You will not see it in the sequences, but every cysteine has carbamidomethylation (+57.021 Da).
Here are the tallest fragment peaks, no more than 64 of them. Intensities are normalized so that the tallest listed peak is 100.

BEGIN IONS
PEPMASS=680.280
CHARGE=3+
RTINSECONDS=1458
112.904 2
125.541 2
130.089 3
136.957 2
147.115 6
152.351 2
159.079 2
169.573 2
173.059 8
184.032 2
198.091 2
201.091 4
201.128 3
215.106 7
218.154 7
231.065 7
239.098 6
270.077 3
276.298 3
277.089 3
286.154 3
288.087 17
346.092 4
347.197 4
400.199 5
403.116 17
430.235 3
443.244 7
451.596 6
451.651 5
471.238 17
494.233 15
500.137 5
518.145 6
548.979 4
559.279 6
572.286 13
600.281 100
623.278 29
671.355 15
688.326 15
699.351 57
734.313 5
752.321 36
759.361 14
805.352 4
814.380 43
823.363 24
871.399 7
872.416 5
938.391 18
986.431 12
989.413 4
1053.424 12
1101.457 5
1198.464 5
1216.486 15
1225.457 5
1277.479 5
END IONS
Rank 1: RENAEVDGDDDAEEM(ox)EAK
Conf.: 99%
Formula: C78H123N23O39S | Calculated mass: 2037.8069 Da | Share of listed intensity explained: 88% | Cleavages seen: 16 of 17 | Source protein: Eukaryotic translation initiation factor 2 subunit 1 (EIF2S1, P05198) | Protein positions: 295-312
Assignments: y1-NH3 = 130.089, y1 = 147.115, DG internal = 173.059, AE internal = 201.091, y2-NH3 = 201.128, VD internal = 215.106, y2 = 218.154, DD internal = 231.065, EM(ox) internal = 277.089, b2 = 286.154, DGD internal = 288.087, DDD internal = 346.092, y3 = 347.197, b3 = 400.199, DGDD internal = 403.116, y4-CH4SO = 430.235, a4 = 443.244, b4 = 471.238, y4 = 494.233, y5-CH4SO = 559.279, a5 = 572.286, b5 = 600.281, y5 = 623.278, a6 = 671.355, y6-CH4SO = 688.326, b6 = 699.351, y6-H2O = 734.313, y6 = 752.321, y7-CH4SO = 759.361, y7-H2O = 805.352, b7 = 814.380, y7 = 823.363, b8 = 871.399, y8 = 938.391, b9 = 986.431, y9-CH4SO = 989.413, y9 = 1053.424, b10 = 1101.457, b11 = 1216.486

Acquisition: Sampled organism(s): Homo sapiens. Dissociation method: HCD.